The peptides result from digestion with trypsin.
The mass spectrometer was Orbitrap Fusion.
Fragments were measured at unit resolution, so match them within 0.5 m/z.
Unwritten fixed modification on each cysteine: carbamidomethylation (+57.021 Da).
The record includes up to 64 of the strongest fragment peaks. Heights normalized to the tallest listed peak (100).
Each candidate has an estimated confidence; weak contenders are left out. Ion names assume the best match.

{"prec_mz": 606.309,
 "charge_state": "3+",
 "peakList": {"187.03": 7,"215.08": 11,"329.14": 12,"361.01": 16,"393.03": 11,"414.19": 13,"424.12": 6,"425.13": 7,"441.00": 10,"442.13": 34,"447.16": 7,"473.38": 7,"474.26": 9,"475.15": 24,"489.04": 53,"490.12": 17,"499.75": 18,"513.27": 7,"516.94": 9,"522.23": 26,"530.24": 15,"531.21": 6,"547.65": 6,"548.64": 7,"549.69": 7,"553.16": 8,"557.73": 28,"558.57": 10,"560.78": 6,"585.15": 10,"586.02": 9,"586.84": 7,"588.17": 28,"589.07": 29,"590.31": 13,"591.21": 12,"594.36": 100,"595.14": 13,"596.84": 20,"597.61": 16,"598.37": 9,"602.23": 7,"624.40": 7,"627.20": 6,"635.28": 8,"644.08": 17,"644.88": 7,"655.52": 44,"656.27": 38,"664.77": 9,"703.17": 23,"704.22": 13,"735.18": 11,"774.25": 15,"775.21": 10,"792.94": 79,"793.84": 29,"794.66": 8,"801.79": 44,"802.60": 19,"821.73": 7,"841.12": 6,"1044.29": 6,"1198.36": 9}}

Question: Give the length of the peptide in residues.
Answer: 17 residues.

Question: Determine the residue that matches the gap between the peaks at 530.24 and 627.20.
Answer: The distance between the peaks is 96.96, which fits the residue mass of proline (P), 97.05.

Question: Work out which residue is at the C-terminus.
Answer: Arginine (R).

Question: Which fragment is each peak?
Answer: y3 = 361.01 | y4 = 489.04 | y5 = 602.23 | y6 = 703.17 | y7 = 774.25 | y12^2 = 644.08 | y15^2 = 801.79 | b2 = 215.08 | b5 = 530.24 | b6 = 627.20 | b8 = 841.12 | b10^2 = 522.23 | b11^2 = 557.73 | b13^2 = 664.77 | b16^2 = 821.73 | y5-17 = 585.15 | y8-18^2 = 414.19 | y12-18^2 = 635.28 | b10-18^2 = 513.27 | b11-18^2 = 548.64 | b13-18^2 = 655.52 | a2 = 187.03 | y15-18^2 or b15^2 = 792.94 | y4+i = 490.12 | b5+i = 531.21 | y6+i = 704.22

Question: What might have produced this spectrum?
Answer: TLSDLPVDMAATLQEGR (confident)